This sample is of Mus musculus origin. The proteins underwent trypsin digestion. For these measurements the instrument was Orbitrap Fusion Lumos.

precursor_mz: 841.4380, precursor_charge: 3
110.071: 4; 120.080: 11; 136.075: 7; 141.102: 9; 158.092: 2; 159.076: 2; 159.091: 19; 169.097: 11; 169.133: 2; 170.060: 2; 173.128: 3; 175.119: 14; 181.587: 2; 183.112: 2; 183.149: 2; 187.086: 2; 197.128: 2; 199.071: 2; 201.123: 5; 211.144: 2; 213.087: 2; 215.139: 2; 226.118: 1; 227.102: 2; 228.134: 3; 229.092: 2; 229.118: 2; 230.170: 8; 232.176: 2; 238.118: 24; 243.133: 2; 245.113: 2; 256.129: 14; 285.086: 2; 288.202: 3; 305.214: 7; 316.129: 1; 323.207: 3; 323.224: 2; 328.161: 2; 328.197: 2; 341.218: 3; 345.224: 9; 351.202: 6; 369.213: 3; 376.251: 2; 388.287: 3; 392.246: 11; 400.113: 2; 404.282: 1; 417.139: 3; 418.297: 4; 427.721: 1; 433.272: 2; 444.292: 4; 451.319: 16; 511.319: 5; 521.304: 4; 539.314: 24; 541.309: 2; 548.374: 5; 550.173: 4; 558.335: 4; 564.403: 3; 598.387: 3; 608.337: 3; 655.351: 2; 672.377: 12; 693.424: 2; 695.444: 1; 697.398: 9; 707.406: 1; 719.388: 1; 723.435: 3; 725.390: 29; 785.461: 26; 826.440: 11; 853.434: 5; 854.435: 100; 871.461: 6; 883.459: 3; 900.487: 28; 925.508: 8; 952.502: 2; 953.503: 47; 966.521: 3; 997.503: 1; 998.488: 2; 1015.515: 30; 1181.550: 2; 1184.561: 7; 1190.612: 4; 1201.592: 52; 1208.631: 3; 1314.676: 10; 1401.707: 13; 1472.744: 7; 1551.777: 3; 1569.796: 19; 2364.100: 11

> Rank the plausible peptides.
1) (tmtpro)-SFWEVPASIWDDINNVGLR, 0.99

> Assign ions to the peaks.
y1+ 175.119 | y2+ 288.202 | y3+ 345.224 | y4+ 444.292 | y5+ 558.335 | y6+ 672.377 | y7+ 785.461 | y8+ 900.487 | y9+ 1015.515 | y10+ 1201.592 | y11+ 1314.676 | y12+ 1401.707 | y13+ 1472.744 | y14+ 1569.796 | b1+ 392.246 | b2+ 539.314 | b3+ 725.390 | b4+ 854.435 | b5+ 953.503 | b8+ 1208.631 | y1-NH3+ 158.092 | y3-NH3+ 328.197 | y5-NH3+ 541.309 | y6-NH3+ 655.351 | y8-NH3+ 883.459 | y9-H2O+ 997.503 | y9-NH3+ 998.488 | y10-NH3+ 1184.561 | y14-H2O+ 1551.777 | b2-H2O+ 521.304 | b8-H2O+ 1190.612 | a2+ 511.319 | a3+ 697.398 | a4+ 826.440 | a5+ 925.508 | PA-CO internal 141.102 | AS internal 159.076 | PA internal 169.097 | VP-CO internal 169.133 | SI-CO internal 173.128 | SI-H2O internal 183.112 | VP internal 197.128 | SI internal 201.123 | IN internal 228.134 | NN internal 229.092 | EV internal 229.118 | PAS-H2O internal 238.118 | PAS internal 256.129 | WE internal 316.129 | NNV internal 328.161 | PASI internal 369.213 | WDD internal 417.139 | Imm-F 120.080 | Imm-W 159.091 | cleaved tag 305.214

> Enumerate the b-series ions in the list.
b1, b2, b3, b4, b5 and b8.

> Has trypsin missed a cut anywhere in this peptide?
There are none.